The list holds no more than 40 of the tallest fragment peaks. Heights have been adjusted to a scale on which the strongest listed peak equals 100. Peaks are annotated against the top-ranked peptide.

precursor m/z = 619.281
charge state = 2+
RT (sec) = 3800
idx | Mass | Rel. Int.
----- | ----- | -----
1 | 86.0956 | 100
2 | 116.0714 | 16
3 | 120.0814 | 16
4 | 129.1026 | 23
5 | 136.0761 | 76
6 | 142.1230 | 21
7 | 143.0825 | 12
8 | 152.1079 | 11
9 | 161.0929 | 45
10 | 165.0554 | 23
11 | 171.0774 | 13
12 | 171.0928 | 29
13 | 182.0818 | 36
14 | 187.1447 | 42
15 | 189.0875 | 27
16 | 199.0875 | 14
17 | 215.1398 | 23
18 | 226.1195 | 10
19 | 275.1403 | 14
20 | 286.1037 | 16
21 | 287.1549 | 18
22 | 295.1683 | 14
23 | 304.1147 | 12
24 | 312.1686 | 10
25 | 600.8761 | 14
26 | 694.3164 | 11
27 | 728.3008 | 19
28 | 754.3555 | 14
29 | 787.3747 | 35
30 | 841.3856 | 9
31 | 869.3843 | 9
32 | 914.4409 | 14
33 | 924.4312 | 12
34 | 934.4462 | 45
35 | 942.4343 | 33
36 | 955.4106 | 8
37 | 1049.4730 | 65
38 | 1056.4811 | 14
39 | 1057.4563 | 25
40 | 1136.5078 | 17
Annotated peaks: 182.0818 = y1 +Y | 787.3747 = y6 | 934.4462 = y7 +F | 1049.4730 = y8 +D | 1136.5078 = y9 +S | 189.0875 = b2 +TS | 304.1147 = b3 +D | 694.3164 = b6 +FSR | 841.3856 = b7 +F | 942.4343 = b8 +T | 1056.4811 = b9 +N | 171.0774 = b2-H2O | 286.1037 = b3-H2O | 924.4312 = b8-H2O | 161.0929 = a2 | 914.4409 = a8 | 120.0814 = imm(F) | 136.0761 = imm(Y)
Potential peptides:
#1 TSDFSRFTNY, 99%
Matched intensity: 51%
Bond coverage: 8 of 9
Source protein: G1/S-specific cyclin-E2 (CCNE2, O96020)
Stretches of unproven order: S5-R6

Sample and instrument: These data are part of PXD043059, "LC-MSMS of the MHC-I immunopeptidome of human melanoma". The sample is from Homo sapiens. The sample: extract: MHC class I immunoprecipitated peptides. Enzyme field: none; sample not digested. Tandem mass spectra were obtained on orbitrap.